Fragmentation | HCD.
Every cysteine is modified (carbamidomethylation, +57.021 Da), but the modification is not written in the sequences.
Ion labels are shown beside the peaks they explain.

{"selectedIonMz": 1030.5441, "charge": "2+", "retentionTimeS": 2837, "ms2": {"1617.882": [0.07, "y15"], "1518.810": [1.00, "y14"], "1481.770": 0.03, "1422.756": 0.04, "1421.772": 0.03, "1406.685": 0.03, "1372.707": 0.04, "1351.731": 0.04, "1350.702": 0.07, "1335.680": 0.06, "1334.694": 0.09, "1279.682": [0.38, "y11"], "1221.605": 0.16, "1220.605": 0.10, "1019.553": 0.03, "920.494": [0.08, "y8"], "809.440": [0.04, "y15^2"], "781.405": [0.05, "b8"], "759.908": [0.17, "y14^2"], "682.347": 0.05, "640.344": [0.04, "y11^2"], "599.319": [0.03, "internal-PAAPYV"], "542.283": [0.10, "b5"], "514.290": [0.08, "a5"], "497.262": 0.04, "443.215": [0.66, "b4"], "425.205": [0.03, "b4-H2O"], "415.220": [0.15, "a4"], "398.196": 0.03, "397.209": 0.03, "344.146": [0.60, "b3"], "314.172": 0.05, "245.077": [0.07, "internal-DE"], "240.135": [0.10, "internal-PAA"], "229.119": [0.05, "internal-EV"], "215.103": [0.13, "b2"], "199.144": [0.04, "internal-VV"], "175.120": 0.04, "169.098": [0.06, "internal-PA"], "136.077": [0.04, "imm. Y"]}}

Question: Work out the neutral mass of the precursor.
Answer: 2059.074 Da, found by subtracting 1.00728 from the m/z and multiplying the difference by 2.

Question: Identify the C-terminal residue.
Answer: K, that is, lysine.

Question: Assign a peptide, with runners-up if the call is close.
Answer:
#1 VDEVVPAAPYVTTLETLDK (very strong, 99%)

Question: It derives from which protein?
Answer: Ethanolamine-phosphate cytidylyltransferase (PCYT2, Q99447), residues 86 to 104.